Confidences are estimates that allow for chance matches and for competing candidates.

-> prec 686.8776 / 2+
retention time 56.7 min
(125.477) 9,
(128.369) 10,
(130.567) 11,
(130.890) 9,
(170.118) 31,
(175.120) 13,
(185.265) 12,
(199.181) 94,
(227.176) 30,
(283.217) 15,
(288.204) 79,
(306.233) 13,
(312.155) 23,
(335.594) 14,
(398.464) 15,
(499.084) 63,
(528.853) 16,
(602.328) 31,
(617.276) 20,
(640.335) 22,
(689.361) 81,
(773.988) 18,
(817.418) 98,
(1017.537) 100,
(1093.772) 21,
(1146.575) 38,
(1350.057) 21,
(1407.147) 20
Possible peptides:
* LLESIQSGAADLR | 0.99
PTMs: none
Formula: C58H101N17O21
Mass error: +3.5 ppm
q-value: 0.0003
Source protein: RNA helicase (THSYN_28210, A0A2K8UH49)
Observed mass: 1371.741 Da
Order not fixed by the main ion series: S4-I5, G8-D11
Marked peaks: 175.120 [y1] | 288.204 [y2] | 602.328 [y6] | 689.361 [y7] | 817.418 [y8] | 1017.537 [y10] | 1146.575 [y11] | 227.176 [b2] | 199.181 [a2]

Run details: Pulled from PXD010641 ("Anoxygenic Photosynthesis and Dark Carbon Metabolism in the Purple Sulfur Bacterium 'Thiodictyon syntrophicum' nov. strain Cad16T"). organism=Candidatus Thiodictyon syntrophicum str. Cad16. Peptides were produced with trypsin as the protease. Instrument: Q Exactive, HCD.